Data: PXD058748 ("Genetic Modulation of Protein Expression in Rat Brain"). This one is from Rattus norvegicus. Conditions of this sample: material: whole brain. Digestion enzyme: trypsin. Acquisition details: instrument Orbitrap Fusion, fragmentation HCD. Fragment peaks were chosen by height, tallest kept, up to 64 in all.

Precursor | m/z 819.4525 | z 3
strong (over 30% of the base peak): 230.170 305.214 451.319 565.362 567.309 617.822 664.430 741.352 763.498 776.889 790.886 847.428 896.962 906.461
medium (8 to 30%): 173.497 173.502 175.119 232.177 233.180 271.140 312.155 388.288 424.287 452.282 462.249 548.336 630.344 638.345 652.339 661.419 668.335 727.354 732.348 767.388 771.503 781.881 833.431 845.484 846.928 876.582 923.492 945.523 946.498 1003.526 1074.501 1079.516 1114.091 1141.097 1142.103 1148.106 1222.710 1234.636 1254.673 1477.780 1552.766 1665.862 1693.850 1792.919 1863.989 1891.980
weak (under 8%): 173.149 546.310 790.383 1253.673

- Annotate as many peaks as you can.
  305.214 is whole tag; 312.155 is internal-PVD; 424.287 is a1; 451.319 is y1; 452.282 is b1; 462.249 is b5^2; 548.336 is y2-NH3; 565.362 is y2; 567.309 is b2; 617.822 is b8^2; 638.345 is b3; 664.430 is y3; 732.348 is b10-H2O^2; 741.352 is b10^2; 763.498 is y4; 767.388 is b4; 781.881 is b11-H2O^2; 790.886 is b11^2; 845.484 is y12^2; 847.428 is b12^2; 876.582 is y5; 896.962 is b13^2; 906.461 is b5-NH3; 923.492 is b5; 945.523 is y14^2; 946.498 is b14^2; 1003.526 is b15^2; 1222.710 is y8; 1234.636 is b8; 1665.862 is a12; 1693.850 is b12; 1792.919 is b13; 1863.989 is a14; 1891.980 is b14

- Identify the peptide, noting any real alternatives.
  1) [TMTpro]-FDAERPVDC[Carbamidomethyl]SVIVVNK[TMTpro] - 0.99

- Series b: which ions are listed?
  b1, b2, b3, b4, b5, b8, b10, b11, b12, b13, b14 and b15.

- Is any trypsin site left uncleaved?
  No site was missed.